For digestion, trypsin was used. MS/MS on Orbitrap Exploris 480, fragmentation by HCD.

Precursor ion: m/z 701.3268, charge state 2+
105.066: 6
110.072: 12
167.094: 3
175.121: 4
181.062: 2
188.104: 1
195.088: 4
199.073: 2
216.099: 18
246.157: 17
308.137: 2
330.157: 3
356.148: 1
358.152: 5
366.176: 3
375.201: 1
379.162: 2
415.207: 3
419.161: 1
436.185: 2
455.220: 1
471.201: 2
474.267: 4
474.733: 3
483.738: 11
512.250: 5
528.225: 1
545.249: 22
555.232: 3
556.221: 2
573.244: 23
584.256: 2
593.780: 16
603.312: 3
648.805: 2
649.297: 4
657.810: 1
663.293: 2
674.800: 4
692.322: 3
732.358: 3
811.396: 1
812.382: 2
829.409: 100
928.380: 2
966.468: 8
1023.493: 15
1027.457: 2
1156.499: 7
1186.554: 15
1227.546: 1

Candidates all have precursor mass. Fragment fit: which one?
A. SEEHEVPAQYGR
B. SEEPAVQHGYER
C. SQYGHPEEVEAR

SQYGHPEEVEAR, listed as C. In terms of matched b and y ions, the counts are 4 for A, 3 for B and 22 for C.

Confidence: 0.99
Assigned peaks: 175.12 is y1; 246.16 is y2; 375.20 is y3; 474.27 is y4; 603.31 is y5; 732.36 is y6; 829.41 is y7; 415.21 is y7^2+; 966.47 is y8; 483.74 is y8^2+; 1023.49 is y9; 512.25 is y9^2+; 1186.55 is y10; 593.78 is y10^2+; 657.81 is y11^2+; 216.10 is b2; 379.16 is b3; 436.19 is b4; 573.24 is b5; 928.38 is b8; 1027.46 is b9; 1156.50 is b10; 811.40 is y7-18; 812.38 is y7-17; 474.73 is y8-18^2+; 648.81 is y11-18^2+; 649.30 is y11-17^2+; 199.07 is b2-17; 419.16 is b4-17; 555.23 is b5-18; 556.22 is b5-17; 188.10 is a2; 545.25 is a5; 692.32 is precursor-18^2+; 167.09 is GH-28 internal; 195.09 is GH internal; 356.15 is PEE internal; 358.15 is YGH internal; 584.26 is PEEVE internal; 110.07 is Imm-H